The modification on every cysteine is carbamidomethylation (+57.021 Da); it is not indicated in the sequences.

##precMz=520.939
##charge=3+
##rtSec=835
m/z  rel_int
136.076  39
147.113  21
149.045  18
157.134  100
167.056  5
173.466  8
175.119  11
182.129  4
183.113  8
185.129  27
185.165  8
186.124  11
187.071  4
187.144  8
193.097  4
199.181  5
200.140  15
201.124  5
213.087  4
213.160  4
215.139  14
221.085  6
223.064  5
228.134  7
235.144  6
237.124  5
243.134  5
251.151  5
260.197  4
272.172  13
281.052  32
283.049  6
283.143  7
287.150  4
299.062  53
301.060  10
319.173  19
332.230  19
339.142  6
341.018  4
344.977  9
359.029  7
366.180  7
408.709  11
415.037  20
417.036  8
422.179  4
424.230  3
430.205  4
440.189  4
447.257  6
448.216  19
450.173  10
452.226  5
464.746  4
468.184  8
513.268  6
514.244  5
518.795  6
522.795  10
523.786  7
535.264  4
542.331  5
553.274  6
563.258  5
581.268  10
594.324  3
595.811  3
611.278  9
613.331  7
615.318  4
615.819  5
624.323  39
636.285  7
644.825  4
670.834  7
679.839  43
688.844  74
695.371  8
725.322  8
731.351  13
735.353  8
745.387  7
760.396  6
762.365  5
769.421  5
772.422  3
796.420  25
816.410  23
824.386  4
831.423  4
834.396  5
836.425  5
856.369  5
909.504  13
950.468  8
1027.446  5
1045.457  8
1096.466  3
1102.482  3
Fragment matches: 147.113: y1, 332.230: y3, 447.257: y4, 594.324: y5, 695.371: y6, 796.420: y7, 909.504: y8, 523.786: y9²⁺, 595.811: y11²⁺, 624.323: y12²⁺, 688.844: y13²⁺, 745.387: y14²⁺, 185.129: b2, 615.318: y12-H2O²⁺, 679.839: y13-H2O²⁺, 157.134: a2, 339.142: internal GGSH, 448.216: internal FDGK, 615.819: y12-H2O²⁺ M+1
Assignment: ALEGGSHITTFDGKK
Confidence: confident, 99%
Modifications: none; Formula: C68H109N19O23; Calculated mass: 1559.7944 Da; Cleavages seen: 12 of 14; Measured neutral mass: 1559.795 Da; Termini: one end was not made by the enzyme

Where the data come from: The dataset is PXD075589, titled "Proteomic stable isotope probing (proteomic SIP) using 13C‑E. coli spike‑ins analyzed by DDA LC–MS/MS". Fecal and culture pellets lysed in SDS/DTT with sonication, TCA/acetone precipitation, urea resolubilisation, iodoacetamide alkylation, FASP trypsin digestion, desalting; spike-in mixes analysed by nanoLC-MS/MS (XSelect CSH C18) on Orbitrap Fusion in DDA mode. Experimental condition: organism: mouse gut microbiome with Escherichia coli spike-in; material: feces peptides spiked with E. coli peptides; treatment: 13C-labeled E. coli peptide spike-in; dose: 2 atom% 13C. The peptides come from proteins digested with trypsin. Instrument used: Orbitrap Fusion. Fragmentation used: HCD.